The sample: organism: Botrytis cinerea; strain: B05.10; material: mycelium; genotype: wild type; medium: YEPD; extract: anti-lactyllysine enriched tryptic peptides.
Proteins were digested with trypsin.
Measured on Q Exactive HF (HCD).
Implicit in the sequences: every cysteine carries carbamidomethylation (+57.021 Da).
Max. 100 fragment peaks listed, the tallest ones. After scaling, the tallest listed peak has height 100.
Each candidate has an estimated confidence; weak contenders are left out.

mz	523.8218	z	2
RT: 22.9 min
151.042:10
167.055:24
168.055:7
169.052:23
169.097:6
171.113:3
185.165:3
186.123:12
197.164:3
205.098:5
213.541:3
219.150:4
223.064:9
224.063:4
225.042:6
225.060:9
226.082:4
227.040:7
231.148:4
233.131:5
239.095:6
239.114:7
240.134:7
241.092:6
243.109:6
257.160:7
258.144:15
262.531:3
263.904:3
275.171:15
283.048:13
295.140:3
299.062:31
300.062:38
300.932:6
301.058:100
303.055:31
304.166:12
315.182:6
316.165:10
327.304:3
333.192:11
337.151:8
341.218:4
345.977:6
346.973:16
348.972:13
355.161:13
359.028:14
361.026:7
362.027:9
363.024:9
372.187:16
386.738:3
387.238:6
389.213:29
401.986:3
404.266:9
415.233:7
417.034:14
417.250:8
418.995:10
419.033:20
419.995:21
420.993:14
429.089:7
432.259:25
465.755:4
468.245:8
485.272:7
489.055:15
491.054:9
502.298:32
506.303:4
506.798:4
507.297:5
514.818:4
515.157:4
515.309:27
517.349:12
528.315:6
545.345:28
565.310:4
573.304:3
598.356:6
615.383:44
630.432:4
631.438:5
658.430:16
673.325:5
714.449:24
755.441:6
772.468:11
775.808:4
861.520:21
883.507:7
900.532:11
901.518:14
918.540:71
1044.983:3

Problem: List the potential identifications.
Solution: KGFVIINQK (99%)

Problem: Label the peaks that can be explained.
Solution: b2-NH3 = 169.097; b2 = 186.123; GF internal = 205.098; NQ internal = 243.109; y2-H2O = 257.160; y2-NH3 = 258.144; y2 = 275.171; GFV internal = 304.166; b3-H2O = 315.182; b3-NH3 = 316.165; b3 = 333.192; IIN internal = 341.218; y3-NH3 = 372.187; b7++ = 386.738; y3 = 389.213; a4 = 404.266; b4-NH3 = 415.233; GFVI internal = 417.250; b4 = 432.259; y4-NH3 = 485.272; y4 = 502.298; parent-H2O++ = 514.818; parent-NH3++ = 515.309; a5 = 517.349; b5-NH3 = 528.315; b5 = 545.345; y5-NH3 = 598.356; y5 = 615.383; a6 = 630.432; b6 = 658.430; y6 = 714.449; b7-NH3 = 755.441; b7 = 772.468; y7 = 861.520; b8-NH3 = 883.507; b8 = 900.532; y8-NH3 = 901.518; y8 = 918.540

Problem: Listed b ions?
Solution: b2, b3, b4, b5, b6, b7 and b8.

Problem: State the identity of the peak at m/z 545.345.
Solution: m/z 545.345 is b5: the first 5 residues (KGFVI), charge 1+.